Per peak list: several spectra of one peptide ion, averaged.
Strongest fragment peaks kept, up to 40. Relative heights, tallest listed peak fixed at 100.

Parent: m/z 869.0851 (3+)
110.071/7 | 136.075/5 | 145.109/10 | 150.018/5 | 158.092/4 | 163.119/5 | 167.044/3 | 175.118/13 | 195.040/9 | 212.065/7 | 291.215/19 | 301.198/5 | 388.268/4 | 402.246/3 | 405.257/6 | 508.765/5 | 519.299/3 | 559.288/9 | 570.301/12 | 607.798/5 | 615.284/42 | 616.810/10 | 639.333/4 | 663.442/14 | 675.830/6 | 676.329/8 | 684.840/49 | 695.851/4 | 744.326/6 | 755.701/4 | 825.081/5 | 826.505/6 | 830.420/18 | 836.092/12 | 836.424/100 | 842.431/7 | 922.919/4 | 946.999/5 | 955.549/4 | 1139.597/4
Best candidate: [+144.1021]-VFK[+144.1021]YES[+79.9663]DHNTK[+144.1021]EPNNDR - 0.99
Theoretical neutral mass: 2604.2335 Da; Order not fixed by the main ion series: V1-K3, S6-D7, H8-N9, P13-D16
Fragment ions:
m/z 110.071: Imm-H
m/z 136.075: Imm-Y
m/z 145.109: tag ion
m/z 158.092: y(1)-NH3
m/z 175.118: y(1)
m/z 402.246: int. K[+144.1021]E
m/z 508.765: y(7)++
m/z 559.288: y(8)++
m/z 570.301: b(7)-H3PO4++
m/z 607.798: y(9)-NH3++
m/z 615.284: y(5)
m/z 663.442: b(3)
m/z 675.830: y(10)-H2O++
m/z 676.329: y(10)-NH3++
m/z 684.840: y(10)++
m/z 695.851: b(9)-H3PO4++
m/z 744.326: y(6)
m/z 826.505: b(4)
m/z 836.424: parent-H3PO4+++
m/z 946.999: b(12)-H3PO4++
m/z 955.549: b(5)
m/z 1139.597: b(7)-H3PO4

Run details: Species sampled: Plasmodium falciparum. For these spectra the fragmentation method was HCD.